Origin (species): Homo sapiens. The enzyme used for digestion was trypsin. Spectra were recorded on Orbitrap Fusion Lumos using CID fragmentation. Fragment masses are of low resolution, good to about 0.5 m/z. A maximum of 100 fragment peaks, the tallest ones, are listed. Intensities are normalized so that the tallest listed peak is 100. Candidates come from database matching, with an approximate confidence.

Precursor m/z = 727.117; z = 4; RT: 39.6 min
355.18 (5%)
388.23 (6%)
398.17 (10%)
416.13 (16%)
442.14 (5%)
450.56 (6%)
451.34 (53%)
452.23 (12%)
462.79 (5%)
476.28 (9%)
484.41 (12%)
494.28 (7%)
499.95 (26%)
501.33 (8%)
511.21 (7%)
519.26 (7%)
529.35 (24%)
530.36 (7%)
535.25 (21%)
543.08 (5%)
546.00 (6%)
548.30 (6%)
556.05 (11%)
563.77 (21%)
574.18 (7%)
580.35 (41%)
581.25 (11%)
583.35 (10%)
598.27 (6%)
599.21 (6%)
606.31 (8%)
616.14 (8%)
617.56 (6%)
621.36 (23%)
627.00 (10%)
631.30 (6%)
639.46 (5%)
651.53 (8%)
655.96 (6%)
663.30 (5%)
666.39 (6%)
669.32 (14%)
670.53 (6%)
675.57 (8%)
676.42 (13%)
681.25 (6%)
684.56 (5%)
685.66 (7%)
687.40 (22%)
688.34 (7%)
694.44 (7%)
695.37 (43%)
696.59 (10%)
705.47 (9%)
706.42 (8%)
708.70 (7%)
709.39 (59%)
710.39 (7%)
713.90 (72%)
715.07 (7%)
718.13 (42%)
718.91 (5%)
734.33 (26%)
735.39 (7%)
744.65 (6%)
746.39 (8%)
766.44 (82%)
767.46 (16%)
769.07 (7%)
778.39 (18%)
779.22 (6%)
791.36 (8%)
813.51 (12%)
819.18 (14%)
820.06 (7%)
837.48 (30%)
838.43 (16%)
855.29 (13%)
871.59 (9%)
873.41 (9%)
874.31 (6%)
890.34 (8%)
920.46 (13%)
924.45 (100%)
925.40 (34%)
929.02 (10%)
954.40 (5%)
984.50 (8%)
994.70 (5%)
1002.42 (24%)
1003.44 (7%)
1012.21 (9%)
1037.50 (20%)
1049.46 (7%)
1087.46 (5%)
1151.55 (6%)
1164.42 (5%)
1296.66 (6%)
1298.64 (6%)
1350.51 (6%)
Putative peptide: [+304.2071]-TEAQGEEDDAEGQDQDK[+304.2071]K[+304.2071] (near certain)
PTMs: a TMTpro tag on the N-terminus, a TMTpro tag on K17 and a TMTpro tag on K18 | Formula: C101[13C]21H196N26[15N]6O48 | Calculated mass: 2904.4406 Da | Explained intensity: 26% | Bonds covered: 14 of 17 | Neutral mass: 2904.439 Da
Peak annotations: 451.34 y_1; 499.95 y_3²⁺; 563.77 y_4²⁺; 621.36 y_5²⁺; 713.90 y_7²⁺; 778.39 y_8²⁺; 871.59 y_10²⁺; 929.02 y_11²⁺; 535.25 b_2; 606.31 b_3; 734.33 b_4; 791.36 b_5; 920.46 b_6; 1049.46 b_7; 1164.42 b_8; 1350.51 b_10; 890.34 b_14²⁺; 954.40 b_15²⁺; 1012.21 b_16²⁺; 452.23 y_1+i; 735.39 b_4+i